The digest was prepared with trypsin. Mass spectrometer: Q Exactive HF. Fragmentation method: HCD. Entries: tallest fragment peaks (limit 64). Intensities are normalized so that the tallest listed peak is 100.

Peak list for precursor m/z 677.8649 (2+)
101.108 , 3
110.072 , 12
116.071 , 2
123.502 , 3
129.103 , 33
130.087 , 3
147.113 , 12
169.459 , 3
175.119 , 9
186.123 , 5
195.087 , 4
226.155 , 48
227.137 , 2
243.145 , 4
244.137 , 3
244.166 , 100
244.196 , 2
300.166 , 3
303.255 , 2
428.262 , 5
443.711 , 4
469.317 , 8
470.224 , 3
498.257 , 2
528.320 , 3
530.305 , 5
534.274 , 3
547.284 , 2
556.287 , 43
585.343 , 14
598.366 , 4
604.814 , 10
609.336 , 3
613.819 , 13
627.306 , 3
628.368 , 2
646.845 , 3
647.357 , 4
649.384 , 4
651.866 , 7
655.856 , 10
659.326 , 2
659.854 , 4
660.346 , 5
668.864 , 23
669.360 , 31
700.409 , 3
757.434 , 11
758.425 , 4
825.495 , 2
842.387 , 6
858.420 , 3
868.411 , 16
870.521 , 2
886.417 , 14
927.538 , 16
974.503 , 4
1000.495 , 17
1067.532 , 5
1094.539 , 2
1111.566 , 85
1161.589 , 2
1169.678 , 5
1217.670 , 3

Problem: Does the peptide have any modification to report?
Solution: No, none.

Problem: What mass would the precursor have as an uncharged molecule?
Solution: 1353.715 Da = 2 × (m/z − 1.00728).

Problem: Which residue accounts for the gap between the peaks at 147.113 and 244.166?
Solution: Spacing 97.053 -> proline (P), residue mass 97.053.

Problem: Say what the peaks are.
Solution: 147.11 -> y1, 244.17 -> y2, 469.32 -> y4, 1217.67 -> y11, 609.34 -> y11^2, 195.09 -> b2, 498.26 -> b4, 627.31 -> b5, 886.42 -> b8, 443.71 -> b8^2, 1111.57 -> b10, 556.29 -> b10^2, 604.81 -> b11^2, 129.10 -> y1-H2O, 130.09 -> y1-NH3, 226.16 -> y2-H2O, 227.14 -> y2-NH3, 868.41 -> b8-H2O, 1094.54 -> b10-NH3, 547.28 -> b10-H2O^2, 858.42 -> a8, 668.86 -> p-H2O^2, 669.36 -> p-NH3^2, 101.11 -> immonium K, 110.07 -> immonium H

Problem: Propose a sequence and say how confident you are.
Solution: {"HGFREGTTPKPK": 0.99}

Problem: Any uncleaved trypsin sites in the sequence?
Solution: Count: 1. Location: after R4.

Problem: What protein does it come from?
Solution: Large ribosomal subunit protein eL37 (RPL37, P61927), residues 76 to 87.